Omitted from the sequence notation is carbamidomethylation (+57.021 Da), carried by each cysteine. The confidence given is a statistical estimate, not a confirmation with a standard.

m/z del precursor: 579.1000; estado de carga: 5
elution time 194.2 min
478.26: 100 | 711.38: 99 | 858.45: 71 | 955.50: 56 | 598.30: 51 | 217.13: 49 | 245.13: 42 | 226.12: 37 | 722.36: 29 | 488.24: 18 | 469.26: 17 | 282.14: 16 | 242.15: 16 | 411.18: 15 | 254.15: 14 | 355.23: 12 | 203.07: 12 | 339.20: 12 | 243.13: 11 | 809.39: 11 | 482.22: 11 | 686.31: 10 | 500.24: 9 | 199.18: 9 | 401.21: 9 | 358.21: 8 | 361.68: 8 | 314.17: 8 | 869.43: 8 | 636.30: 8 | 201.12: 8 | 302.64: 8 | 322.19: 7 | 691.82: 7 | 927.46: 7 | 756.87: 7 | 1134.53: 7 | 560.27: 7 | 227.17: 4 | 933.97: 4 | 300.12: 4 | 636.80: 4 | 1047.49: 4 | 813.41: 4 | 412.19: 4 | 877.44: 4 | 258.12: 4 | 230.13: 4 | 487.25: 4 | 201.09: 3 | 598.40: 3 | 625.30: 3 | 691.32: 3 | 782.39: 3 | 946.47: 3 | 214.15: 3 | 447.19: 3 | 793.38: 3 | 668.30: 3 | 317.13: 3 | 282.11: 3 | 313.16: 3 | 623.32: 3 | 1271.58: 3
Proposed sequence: EGLEAWPQLLQLLQHSTHSPHSPER as its M+1 isotope
Confidence in the match: strong
Close rivals: none
Calculated mass: 2889.4522 Da; Species: Homo sapiens; Order taken from the database: E1-A5, P7-L9, L13-Q14, T17-H18, P23-R25
Annotated peaks: {"b3-H2O": 282.14, "y5++": 313.16, "internal LEA": 314.17, "internal PQL": 339.20, "internal QLL": 355.23, "y6++": 361.68, "y3": 401.21, "b4-H2O": 411.18, "b5-H2O": 482.22, "y4": 488.24, "b5": 500.24, "y5": 625.30, "y11++": 636.30, "b6-H2O": 668.30, "b6": 686.31, "y12-H2O++": 691.32, "y12-NH3++": 691.82, "y6": 722.36, "y13++": 756.87, "y7": 809.39, "y14++": 813.41, "y15++": 877.44, "y16++": 933.97, "y9": 1047.49, "y10": 1134.53, "y11": 1271.58}

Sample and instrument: The material is from Homo sapiens. Experimental condition: strain: OVISE; material: cultured cells; genotype: ARID1A mutant with tet-inducible wild-type ARID1A; treatment: vehicle (DMSO); time: 96 h; medium: RPMI 1640 with 10% fetal calf serum. The digestion used trypsin. Which fragmentation method? HCD.